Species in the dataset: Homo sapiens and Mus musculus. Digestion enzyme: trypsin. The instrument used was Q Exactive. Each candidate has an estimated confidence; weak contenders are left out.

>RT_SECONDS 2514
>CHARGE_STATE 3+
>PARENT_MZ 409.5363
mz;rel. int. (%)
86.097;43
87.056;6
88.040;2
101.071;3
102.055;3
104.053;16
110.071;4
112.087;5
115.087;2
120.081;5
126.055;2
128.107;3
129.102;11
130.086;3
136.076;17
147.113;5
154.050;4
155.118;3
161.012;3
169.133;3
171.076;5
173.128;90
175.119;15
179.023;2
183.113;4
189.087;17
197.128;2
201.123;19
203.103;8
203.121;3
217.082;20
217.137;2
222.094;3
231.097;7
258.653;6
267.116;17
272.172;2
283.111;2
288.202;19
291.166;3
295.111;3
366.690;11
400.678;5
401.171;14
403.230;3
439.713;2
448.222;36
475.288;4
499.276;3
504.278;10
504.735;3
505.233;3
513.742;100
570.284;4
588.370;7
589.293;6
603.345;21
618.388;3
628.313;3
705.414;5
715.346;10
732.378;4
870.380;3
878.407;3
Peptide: SLMYSEANRR
Conf.: firm
Other contenders: none
Mods: none; Elemental formula: C50H83N17O17S; Mass error: -0.2 ppm; Taxon: Homo sapiens; Measured neutral mass: 1225.587 Da
Fragment assignments:
  175.119 y1+
  258.653 y4++
  732.378 y6+
  366.690 y6++
  448.222 y7++
  513.742 y8++
  570.284 y9++
  201.123 b2+
  499.276 y4-NH3+
  628.313 y5-NH3+
  715.346 y6-NH3+
  878.407 y7-NH3+
  439.713 y7-NH3++
  504.735 y8-H2O++
  505.233 y8-NH3++
  183.113 b2-H2O+
  173.128 a2+
  189.087 int(SE-CO)
  217.082 int(SE)
  267.116 int(MY-CO)
  295.111 int(MY)
  86.097 imm. L/I
  87.056 imm. N
  102.055 imm. E
  104.053 imm. M
  112.087 imm. R-NH3
  136.076 imm. Y